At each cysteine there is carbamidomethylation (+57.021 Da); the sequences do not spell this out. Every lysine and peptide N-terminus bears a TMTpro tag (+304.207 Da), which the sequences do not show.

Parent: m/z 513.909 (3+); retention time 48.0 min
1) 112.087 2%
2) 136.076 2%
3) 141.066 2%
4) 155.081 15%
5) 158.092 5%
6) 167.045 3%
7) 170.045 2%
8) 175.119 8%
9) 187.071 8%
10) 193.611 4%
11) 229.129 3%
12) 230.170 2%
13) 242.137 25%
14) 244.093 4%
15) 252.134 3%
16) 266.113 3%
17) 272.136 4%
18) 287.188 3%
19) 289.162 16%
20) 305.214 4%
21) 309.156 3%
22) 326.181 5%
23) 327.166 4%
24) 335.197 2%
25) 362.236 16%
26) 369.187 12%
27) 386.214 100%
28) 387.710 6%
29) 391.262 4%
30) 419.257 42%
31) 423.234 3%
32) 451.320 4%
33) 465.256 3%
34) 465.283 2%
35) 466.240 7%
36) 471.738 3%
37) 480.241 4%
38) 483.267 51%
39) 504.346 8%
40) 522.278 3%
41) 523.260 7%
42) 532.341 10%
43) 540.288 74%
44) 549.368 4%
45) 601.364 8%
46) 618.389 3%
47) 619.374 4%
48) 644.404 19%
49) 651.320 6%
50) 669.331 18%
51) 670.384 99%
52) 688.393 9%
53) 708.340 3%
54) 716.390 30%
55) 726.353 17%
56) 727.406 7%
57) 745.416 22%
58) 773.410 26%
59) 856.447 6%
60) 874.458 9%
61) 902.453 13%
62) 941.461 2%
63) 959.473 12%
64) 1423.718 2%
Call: GGLS(ph)DGEGPPGGR, secure
PTMs: phosphorylation on S4 | Calculated monoisotopic mass: 1538.7051 Da | Backbone bonds with an ion: 10 of 12 | Protein match: Synaptic vesicle glycoprotein 2A (Sv2a, Q02563) | Location: 124-136 | Protein's organism: Rattus norvegicus | Precursor neutral mass: 1538.705 Da | Residues the ladder does not order: S4-D5
Labelled peaks: {"112.087": "Imm-R-NH3", "155.081": "int GP", "158.092": "y1-NH3", "175.119": "y1", "187.071": "int GE", "193.611": "y4++", "242.137": "y5++", "244.093": "int GEG", "252.134": "int GPP", "272.136": "y3-NH3", "289.162": "y3", "305.214": "cleaved tag", "309.156": "int GPPG", "362.236": "b1", "369.187": "y4-NH3", "386.214": "y4", "391.262": "a2", "419.257": "b2", "466.240": "y5-NH3", "483.267": "y5", "504.346": "a3", "523.260": "y6-NH3", "532.341": "b3", "540.288": "y6", "601.364": "b4-H3PO4", "651.320": "y7-H2O", "669.331": "y7", "708.340": "y8-H2O", "716.390": "b5-H3PO4", "726.353": "y8", "773.410": "b6-H3PO4", "902.453": "b7-H3PO4", "959.473": "b8-H3PO4"}

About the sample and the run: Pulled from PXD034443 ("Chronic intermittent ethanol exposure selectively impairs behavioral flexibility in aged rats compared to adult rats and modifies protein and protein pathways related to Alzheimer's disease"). The sample derives from Rattus norvegicus. The sample: material: hippocampus; time: young adult (8 weeks old at start); extract: phosphopeptide enrichment; tmt mix: ethanol gavage and water gavage rats; fraction: 3. The sample was digested using trypsin. Spectra from Q Exactive HF.